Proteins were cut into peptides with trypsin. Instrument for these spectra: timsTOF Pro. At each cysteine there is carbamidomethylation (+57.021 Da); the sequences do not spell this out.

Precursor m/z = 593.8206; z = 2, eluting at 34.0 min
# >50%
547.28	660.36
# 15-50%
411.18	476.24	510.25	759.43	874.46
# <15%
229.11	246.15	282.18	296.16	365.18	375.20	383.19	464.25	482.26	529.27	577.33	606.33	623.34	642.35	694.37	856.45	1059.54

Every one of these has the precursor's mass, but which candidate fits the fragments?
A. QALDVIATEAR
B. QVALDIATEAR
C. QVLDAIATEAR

A (QALDVIATEAR). Counting the matched b and y ions gives 7 for A, 5 for B and 5 for C.

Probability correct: 99%
Peak labels: [(246.15, "y2"), (296.16, "b3-17"), (375.20, "y3"), (411.18, "b4-17"), (476.24, "y4"), (510.25, "b5-17"), (529.27, "y5-18"), (547.28, "y5"), (623.34, "b6-17"), (642.35, "y6-18"), (660.36, "y6"), (694.37, "b7-17"), (759.43, "y7"), (856.45, "y8-18"), (874.46, "y8")]